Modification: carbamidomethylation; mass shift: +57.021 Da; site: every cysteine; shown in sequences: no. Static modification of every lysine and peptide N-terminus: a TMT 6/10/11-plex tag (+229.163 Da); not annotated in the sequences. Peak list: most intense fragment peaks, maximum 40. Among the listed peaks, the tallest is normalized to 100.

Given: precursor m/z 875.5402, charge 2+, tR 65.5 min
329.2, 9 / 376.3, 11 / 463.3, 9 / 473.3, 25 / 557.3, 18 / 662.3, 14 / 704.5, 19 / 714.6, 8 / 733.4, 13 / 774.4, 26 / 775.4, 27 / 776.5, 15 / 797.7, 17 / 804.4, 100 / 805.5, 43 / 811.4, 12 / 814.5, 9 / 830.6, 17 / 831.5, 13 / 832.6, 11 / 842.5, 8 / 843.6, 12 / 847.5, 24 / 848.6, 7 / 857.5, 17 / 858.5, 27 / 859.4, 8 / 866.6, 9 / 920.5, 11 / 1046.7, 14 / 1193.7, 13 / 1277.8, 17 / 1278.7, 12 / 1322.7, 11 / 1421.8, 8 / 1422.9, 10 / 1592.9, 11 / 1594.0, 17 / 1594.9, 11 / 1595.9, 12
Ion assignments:
m/z 376.3: y1 +K
m/z 473.3: y2 +P
m/z 830.6: y3 +K
m/z 1046.7: y5 +SE
m/z 1193.7: y6 +F
m/z 1322.7: y7 +E
m/z 1421.8: y8 +V
m/z 329.2: b1 +V
m/z 557.3: b3 +VE
m/z 704.5: b4 +F
m/z 920.5: b6 +SE
m/z 1277.8: b7 +K
m/z 866.6: precursor-H2O(2+)
m/z 1278.7: b7 iso1
Proposed sequence: VVEFSEKPK
Chance of being right: 99%
Molecular formula: C73[13C]12H139N14[15N]3O21
Monoisotopic mass: 1749.0645 Da
Precursor error: +0.8 ppm
Cleavages seen: 7 of 8
Taxon: Synechococcus elongatus

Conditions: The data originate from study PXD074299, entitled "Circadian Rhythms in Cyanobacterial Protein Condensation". Species sampled: Synechococcus elongatus PCC 7942 = FACHB-805. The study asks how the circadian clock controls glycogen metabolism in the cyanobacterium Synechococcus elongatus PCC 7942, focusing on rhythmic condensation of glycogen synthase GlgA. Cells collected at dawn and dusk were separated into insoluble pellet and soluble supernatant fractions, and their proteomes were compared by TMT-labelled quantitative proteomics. Conditions of this sample: strain: PCC 7942; time: dusk; extract: insoluble pellet fraction. The protein sample was treated with trypsin for digestion. For these measurements the instrument was Orbitrap Fusion Lumos and fragmentation was done by CID. Expect fragment mass errors of up to 0.5 m/z.